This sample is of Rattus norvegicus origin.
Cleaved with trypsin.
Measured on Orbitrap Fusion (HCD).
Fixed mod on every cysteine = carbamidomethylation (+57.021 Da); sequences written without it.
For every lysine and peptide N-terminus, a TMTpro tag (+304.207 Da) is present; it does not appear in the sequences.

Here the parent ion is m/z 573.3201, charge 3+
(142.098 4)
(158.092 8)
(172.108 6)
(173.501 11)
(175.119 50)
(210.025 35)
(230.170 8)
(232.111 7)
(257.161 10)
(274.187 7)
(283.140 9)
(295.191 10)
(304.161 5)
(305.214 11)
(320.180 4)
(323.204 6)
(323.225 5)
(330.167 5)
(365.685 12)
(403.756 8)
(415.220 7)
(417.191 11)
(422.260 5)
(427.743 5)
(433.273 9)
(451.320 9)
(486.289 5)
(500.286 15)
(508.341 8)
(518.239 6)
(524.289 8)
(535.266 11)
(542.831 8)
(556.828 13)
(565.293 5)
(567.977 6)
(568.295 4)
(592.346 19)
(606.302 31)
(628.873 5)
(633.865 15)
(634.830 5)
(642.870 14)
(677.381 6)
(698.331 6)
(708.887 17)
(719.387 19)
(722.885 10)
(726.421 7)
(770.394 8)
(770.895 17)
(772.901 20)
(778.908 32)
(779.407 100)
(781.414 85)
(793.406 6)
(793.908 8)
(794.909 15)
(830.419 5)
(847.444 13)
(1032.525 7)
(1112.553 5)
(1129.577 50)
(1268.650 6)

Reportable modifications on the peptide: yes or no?
The answer is no.

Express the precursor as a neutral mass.
The calculation (m/z − 1.00728) × 3 returns 1716.938 Da.

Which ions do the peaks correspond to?
y1-NH3 at 158.09 | y1 at 175.12 | y2-NH3 at 257.16 | y2 at 274.19 | internal-PGQ at 283.14 | b2++ at 295.19 | intact tag at 305.21 | y7-H2O++ at 415.22 | y3-NH3 at 417.19 | b5-NH3++ at 427.74 | b1 at 433.27 | b6++ at 500.29 | y4-NH3 at 518.24 | y4 at 535.27 | b7++ at 556.83 | y10++ at 565.29 | b8++ at 592.35 | y5 at 606.30 | b9-H2O++ at 633.87 | y11-NH3++ at 634.83 | b9++ at 642.87 | y6 at 719.39 | b10++ at 722.89 | b4-NH3 at 726.42 | y7-NH3 at 830.42 | y7 at 847.44 | y9 at 1032.53 | y10-NH3 at 1112.55 | y10 at 1129.58 | y11-NH3 at 1268.65

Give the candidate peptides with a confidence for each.
* QRPGQQIATCVR (confident)